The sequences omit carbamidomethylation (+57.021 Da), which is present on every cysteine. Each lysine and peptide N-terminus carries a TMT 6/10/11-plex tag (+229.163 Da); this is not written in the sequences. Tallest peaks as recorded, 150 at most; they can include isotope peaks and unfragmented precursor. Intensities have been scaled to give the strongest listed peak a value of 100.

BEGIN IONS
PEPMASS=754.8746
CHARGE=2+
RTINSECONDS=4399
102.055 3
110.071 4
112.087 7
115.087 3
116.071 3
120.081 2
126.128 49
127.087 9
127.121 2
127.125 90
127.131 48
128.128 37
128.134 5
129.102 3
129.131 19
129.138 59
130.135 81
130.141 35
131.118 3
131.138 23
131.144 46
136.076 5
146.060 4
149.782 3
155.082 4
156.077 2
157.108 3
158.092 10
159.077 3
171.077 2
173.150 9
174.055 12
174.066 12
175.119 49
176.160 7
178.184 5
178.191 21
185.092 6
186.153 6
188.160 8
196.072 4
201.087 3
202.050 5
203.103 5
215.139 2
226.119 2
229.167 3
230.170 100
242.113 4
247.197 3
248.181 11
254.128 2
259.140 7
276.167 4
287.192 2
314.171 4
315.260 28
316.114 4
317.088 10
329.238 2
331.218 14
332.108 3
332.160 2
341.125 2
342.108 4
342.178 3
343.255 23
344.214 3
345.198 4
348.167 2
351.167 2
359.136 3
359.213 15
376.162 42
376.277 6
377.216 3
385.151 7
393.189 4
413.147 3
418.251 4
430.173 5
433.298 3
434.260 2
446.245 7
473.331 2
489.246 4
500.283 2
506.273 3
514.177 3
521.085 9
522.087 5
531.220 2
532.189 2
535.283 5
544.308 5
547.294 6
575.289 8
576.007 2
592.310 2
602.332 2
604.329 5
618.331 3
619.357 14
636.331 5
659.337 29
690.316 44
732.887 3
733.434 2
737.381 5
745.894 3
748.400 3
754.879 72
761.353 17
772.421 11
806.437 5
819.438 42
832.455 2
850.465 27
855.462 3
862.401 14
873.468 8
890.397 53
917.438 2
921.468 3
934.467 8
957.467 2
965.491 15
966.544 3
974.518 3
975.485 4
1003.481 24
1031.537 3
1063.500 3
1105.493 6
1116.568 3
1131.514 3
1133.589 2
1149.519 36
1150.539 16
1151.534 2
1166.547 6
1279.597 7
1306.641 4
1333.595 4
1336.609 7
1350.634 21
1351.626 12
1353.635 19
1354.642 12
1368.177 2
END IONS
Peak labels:
- 175.119: y1 +R
- 393.189: y2 +W(diox)
- 506.273: y3 +L
- 619.357: y4 +L
- 748.400: y5 +E
- 819.438: y6 +A
- 934.467: y7 +D
- 1063.500: y8 +E
- 1150.539: y9 +S
- 359.213: b1 +E
- 446.245: b2 +S
- 575.289: b3 +E
- 690.316: b4 +D
- 761.353: b5 +A
- 890.397: b6 +E
- 1003.481: b7 +L
- 1116.568: b8 +L
- 157.108: y1-H2O
- 158.092: y1-NH3
- 376.162: y2-NH3
- 489.246: y3-NH3
- 602.332: y4-NH3
- 917.438: y7-NH3
- 331.218: a1
- 418.251: a2
- 547.294: a3
- 862.401: a6
- 975.485: a7
- 754.879: prec++
- 314.171: int. AEL
- 316.114: int. EDA
- 332.108: int. SED
- 102.055: E immonium
- 112.087: R-NH3 immonium
- 230.170: cleaved tag
- 126.128: reporter ion
- 127.121: reporter ion
- 127.125: reporter ion
- 127.131: reporter ion
- 128.128: reporter ion
- 128.134: reporter ion
- 129.131: reporter ion
- 129.138: reporter ion
- 130.135: reporter ion
- 130.141: reporter ion
- 131.138: reporter ion
- 131.144: reporter ion
- 1151.534: y9 isotope
Candidate: ESEDAELLW(diox)R (0.90)
PTMs: dioxidation on W9; Theoretical neutral mass: 1507.7357 Da; Matched intensity: 64%; Backbone bonds with an ion: 9 of 9; Taxon: Homo sapiens

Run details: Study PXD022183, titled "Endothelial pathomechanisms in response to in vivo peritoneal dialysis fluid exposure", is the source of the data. Sample source (organism): Homo sapiens. Digestion enzyme: trypsin. MS/MS on Q Exactive, fragmentation by HCD.